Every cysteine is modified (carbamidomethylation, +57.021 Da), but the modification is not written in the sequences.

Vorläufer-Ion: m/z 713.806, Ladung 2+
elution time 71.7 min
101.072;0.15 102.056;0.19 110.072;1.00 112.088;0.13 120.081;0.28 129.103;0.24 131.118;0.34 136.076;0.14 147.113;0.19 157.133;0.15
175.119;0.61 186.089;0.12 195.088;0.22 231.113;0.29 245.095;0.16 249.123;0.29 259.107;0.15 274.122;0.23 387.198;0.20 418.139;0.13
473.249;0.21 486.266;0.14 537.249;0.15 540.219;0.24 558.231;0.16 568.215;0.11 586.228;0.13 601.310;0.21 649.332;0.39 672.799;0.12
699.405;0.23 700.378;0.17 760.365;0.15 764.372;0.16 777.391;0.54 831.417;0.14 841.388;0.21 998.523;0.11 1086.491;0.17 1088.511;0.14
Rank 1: EFDGHQYVM[Oxidation]ER (60%); else another sequence or form (40%)
Precursor neutral mass: 1425.597 Da
Marked peaks: [(110.072, "imm(H)"), (175.119, "y1"), (777.391, "y6-CH4SO"), (649.332, "y5-CH4SO"), (249.123, "a2"), (120.081, "imm(F)"), (841.388, "y6"), (387.198, "y3-CH4SO"), (102.056, "a1"), (1086.491, "y9-CH4SO"), (558.231, "a5"), (259.107, "b2-H2O"), (101.072, "imm(Q)"), (486.266, "y4-CH4SO"), (136.076, "imm(Y)"), (112.088, "imm(R-NH3)"), (586.228, "b5"), (568.215, "b5-H2O")]

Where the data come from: Sample origin: Bordetella bronchiseptica. The sample: material: cells; medium: Stainer-Scholte medium. The digest was prepared with trypsin. Source instrument: Q Exactive.